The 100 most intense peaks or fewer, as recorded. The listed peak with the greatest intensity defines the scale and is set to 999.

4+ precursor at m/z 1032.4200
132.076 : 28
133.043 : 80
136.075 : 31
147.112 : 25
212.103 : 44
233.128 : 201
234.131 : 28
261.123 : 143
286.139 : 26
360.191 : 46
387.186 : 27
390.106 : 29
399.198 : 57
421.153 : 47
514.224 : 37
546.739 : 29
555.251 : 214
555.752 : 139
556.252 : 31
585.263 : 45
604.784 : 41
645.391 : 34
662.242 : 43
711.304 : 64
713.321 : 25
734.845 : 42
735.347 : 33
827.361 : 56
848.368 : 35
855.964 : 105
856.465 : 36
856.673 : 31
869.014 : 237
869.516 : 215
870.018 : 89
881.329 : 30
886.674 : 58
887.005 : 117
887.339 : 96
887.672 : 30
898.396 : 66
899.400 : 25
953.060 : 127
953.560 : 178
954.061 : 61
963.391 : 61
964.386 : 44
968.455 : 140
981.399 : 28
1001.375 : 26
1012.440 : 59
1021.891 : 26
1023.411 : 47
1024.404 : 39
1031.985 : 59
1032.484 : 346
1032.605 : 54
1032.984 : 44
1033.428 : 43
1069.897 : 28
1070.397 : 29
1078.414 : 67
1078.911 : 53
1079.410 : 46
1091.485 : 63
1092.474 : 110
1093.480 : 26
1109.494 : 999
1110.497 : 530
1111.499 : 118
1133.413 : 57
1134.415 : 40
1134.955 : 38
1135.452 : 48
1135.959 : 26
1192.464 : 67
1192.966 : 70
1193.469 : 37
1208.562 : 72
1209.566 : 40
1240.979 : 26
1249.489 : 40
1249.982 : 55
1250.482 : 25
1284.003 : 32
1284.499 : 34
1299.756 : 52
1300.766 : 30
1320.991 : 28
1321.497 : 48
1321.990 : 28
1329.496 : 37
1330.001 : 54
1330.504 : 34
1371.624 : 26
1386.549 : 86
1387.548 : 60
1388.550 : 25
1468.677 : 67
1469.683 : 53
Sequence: IGDTC[Carbamidomethyl]DNNQDIDEDGHQNNLDNC[Carbamidomethyl]PYVPNANQADHDK picked at isotope +1
P(correct): 0.50
Not ruled out: IGDTC[Carbamidomethyl]DNNQDIDEDGHQNNLDN[Deamidated]C[Carbamidomethyl]PYVPNANQADHDK - 0.35
Protein: Thrombospondin-1 (THBS1, P07996); Location: 852-887; Organism: Homo sapiens
Ions assigned for the leading candidate: 133.043 (immonium C(cam)), 136.075 (immonium Y), 147.112 (y1), 212.103 (int PN), 233.128 (int PY-CO), 234.131 (int PY-CO M+1), 261.123 (int PY), 286.139 (b3), 360.191 (int PYV), 387.186 (b4), 390.106 (int C[Carbamidomethyl]DN), 399.198 (y3), 421.153 (int C[Carbamidomethyl]PY), 514.224 (y4), 546.739 (y10-NH3 2+), 555.251 (y10 2+), 555.752 (y10 2+ M+1), 556.252 (y10 2+ M+2), 585.263 (y5), 604.784 (y11 2+), 662.242 (b6), 713.321 (y6), 734.845 (y13 2+), 735.347 (y13 2+ M+1), 827.361 (y7), 898.396 (y8), 899.400 (y8 M+1), 1012.440 (y9), 1069.897 (b19-NH3 2+), 1070.397 (b19-NH3 2+ M+1), 1078.414 (b19 2+), 1078.911 (b19 2+ M+1), 1079.410 (b19 2+ M+2), 1091.485 (y10-H2O), 1092.474 (y10-NH3), 1093.480 (y10-NH3 M+1), 1109.494 (y10), 1110.497 (y10 M+1), 1111.499 (y10 M+2), 1133.413 (b10), 1134.415 (b10 M+1), 1134.955 (b20 2+), 1135.452 (b20 2+ M+1), 1135.959 (b20 2+ M+2), 1192.464 (b21 2+), 1192.966 (b21 2+ M+1), 1193.469 (b21 2+ M+2), 1208.562 (y11), 1209.566 (y11 M+1), 1240.979 (b22-NH3 2+), 1249.489 (b22 2+), 1249.982 (b22 2+ M+1), 1250.482 (b22 2+ M+2), 1329.496 (b23 2+), 1330.001 (b23 2+ M+1), 1330.504 (b23 2+ M+2), 1371.624 (y12), 1468.677 (y13), 1469.683 (y13 M+1)

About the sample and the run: Source species: Homo sapiens. Experimental condition: strain: HEK293; material: cells; extract: total proteome; method: SILAC labelling; fraction: 06. Protease: trypsin. For these spectra the fragmentation method was HCD.